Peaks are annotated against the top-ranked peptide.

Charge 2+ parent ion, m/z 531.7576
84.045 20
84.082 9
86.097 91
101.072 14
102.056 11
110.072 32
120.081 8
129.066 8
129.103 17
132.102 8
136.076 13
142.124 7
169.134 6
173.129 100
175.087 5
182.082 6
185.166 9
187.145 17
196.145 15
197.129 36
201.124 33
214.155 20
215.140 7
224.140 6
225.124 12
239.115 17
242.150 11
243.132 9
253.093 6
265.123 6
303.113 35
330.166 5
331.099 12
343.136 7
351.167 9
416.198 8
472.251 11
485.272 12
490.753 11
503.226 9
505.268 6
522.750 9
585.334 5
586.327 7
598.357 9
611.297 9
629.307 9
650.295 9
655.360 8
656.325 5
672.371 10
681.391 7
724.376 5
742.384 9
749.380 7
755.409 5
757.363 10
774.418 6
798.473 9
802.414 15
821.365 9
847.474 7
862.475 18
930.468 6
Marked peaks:
- y2 +HM[Oxidation], 303.113
- y3 +I, 416.198
- y4 +S, 503.226
- y5 +F, 650.295
- y7 +GN, 821.365
- b2 +QL, 242.150
- y1-CH4SO, 102.056
- y2-CH4SO, 239.115
- y7-CH4SO, 757.363
- b2-H2O, 224.140
- b2-NH3, 225.124
- b6-H2O, 629.307
- b7-H2O, 742.384
- a1, 101.072
- a2, 214.155
- p-H2O 2+, 522.750
- immonium Q-NH3, 84.045
- immonium L/I, 86.097
- immonium H, 110.072
- immonium F, 120.081
Putative peptide: QLGNFSIHM[Oxidation]
Estimated probability: 0.99
PTMs: oxidation on M9
Molecular formula: C46H71N13O14S
Error: +4.0 ppm
Share of listed intensity explained: 40%
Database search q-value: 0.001
Protein: Very-long-chain enoyl-CoA reductase (TECR, Q9NZ01)
Location: 205-213
Organism: Homo sapiens
Neutral mass: 1061.501 Da
Stretches of unproven order: Q1-L2, G3-N4, H8-M9

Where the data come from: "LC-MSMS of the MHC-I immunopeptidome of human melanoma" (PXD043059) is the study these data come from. Organism of origin: Homo sapiens. The sample: extract: MHC class I immunoprecipitated peptides. The peptides were not produced by a protease digestion step. Tandem mass spectra were obtained on orbitrap.